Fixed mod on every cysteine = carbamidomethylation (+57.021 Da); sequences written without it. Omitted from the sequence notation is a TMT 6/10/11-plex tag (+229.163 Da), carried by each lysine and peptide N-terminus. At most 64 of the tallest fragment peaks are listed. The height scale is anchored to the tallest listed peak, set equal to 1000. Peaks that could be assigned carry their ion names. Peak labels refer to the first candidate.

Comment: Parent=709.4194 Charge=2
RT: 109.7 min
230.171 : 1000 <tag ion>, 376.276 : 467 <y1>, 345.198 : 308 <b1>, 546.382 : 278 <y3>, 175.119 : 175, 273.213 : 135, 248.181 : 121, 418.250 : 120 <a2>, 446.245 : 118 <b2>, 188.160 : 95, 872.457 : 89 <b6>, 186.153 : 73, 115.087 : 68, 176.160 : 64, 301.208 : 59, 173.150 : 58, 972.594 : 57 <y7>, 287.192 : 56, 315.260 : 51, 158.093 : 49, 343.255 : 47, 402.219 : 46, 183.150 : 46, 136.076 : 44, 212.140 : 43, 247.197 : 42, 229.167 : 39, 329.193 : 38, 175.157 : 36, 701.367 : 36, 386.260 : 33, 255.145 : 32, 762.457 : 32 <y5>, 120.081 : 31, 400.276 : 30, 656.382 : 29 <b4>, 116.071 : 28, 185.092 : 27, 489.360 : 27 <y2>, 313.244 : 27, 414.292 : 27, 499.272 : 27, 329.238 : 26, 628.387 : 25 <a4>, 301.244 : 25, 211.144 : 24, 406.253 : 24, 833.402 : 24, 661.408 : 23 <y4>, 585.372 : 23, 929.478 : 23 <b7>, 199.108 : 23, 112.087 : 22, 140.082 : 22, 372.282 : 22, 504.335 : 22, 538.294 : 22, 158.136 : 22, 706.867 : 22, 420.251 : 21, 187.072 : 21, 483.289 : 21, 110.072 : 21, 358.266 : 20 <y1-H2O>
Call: DTPLTDGIK
Posterior probability: 99%
Formula: C57[13C]8H110N12[15N]2O20; Calculated monoisotopic mass: 1416.8230 Da; Precursor mass error: +0.9 ppm; Bonds covered: 7 of 8

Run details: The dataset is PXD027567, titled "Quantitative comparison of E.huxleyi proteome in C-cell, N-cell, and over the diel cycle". organism=Emiliania huxleyi. Digestion: trypsin. Peptides were fragmented with HCD and the spectra were recorded on Q Exactive HF.